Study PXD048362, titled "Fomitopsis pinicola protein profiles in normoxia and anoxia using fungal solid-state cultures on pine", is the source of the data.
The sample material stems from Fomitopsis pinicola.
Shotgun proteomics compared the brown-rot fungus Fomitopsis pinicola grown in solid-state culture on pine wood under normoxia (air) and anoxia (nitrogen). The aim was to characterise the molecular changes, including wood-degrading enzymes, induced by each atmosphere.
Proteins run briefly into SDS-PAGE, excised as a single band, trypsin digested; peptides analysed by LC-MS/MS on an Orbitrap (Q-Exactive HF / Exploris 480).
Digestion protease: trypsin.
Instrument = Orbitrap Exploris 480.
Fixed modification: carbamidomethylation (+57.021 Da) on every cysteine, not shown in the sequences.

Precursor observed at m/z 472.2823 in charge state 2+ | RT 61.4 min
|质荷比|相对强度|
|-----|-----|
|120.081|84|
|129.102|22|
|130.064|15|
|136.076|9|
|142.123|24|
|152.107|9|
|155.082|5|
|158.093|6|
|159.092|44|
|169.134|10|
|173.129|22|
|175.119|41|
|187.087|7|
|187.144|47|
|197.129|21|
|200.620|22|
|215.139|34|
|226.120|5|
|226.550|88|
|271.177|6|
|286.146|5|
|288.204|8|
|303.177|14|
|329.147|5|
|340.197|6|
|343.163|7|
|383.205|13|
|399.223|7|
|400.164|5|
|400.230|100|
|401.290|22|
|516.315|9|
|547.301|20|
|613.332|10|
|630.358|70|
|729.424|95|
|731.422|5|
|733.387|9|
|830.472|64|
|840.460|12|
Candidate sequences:
* LTVNDLIR	near certain
Measured neutral mass: 942.550 Da; Order taken from the database: none
Peak annotations: y1-NH3+ 158.093, y1+ 175.119, a2+ 187.144, b2-H2O+ 197.129, b2+ 215.139, y2-NH3+ 271.177, y2+ 288.204, int(VND) 329.147, int(NDL) 343.163, y3+ 401.290, y4+ 516.315, y5-NH3+ 613.332, y5+ 630.358, y6+ 729.424, y7+ 830.472